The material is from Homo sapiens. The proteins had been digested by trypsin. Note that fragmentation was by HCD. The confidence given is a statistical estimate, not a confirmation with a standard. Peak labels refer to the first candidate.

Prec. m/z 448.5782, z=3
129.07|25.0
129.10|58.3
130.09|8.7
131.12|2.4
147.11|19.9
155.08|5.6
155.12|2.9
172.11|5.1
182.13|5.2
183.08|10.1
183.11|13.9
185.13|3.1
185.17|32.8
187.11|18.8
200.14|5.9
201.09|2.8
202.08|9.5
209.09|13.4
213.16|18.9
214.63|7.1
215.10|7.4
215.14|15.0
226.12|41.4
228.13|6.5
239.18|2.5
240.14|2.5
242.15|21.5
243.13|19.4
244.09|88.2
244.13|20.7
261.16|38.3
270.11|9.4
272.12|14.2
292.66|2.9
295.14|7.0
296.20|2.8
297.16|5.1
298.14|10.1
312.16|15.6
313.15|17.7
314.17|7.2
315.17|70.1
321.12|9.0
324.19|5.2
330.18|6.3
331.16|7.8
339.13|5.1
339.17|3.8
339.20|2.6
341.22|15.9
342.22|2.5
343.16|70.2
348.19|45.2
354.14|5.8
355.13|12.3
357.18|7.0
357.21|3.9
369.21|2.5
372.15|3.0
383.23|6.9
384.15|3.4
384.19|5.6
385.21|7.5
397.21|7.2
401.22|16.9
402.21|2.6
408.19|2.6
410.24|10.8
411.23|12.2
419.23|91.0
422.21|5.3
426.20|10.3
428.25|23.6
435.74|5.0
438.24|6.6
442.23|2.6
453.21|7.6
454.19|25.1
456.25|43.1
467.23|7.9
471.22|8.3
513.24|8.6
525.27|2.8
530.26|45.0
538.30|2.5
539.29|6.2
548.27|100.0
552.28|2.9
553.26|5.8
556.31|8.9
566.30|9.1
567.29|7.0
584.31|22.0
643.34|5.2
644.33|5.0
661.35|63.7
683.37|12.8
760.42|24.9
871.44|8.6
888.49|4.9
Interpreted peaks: 147.11 (y1); 261.16 (y2); 348.19 (y3); 419.23 (y4); 548.27 (y5); 661.35 (y6); 760.42 (y7); 888.49 (y8); 129.07 (b2); 244.09 (b3); 343.16 (b4); 456.25 (b5); 584.31 (b6); 683.37 (b7); 129.10 (y1-H2O); 130.09 (y1-NH3); 244.13 (y2-NH3); 330.18 (y3-H2O); 331.16 (y3-NH3); 401.22 (y4-H2O); 530.26 (y5-H2O); 643.34 (y6-H2O); 644.33 (y6-NH3); 435.74 (y8-H2O^2+); 438.24 (b5-H2O); 566.30 (b6-H2O); 315.17 (a4); 428.25 (a5); 556.31 (a6); 183.08 (EA-H2O internal); 185.17 (VI-CO internal); 187.11 (DV-CO internal); 200.14 (QV-CO internal); 201.09 (EA internal); 202.08 (SN internal); 213.16 (VI internal); 215.10 (DV internal); 215.14 (LE-CO internal); 228.13 (QV internal); 242.15 (IQ internal); 243.13 (LE internal); 272.12 (GDV internal); 314.17 (LEA internal); 341.22 (VIQ internal); 385.21 (GDVI internal)
Assignment: AGDVIQVLEASNK, 99%
Theoretical neutral mass: 1342.7092 Da
Intensity explained: 74%
Bonds covered: 11 of 12
Taxon: Homo sapiens
Observed mass: 1342.713 Da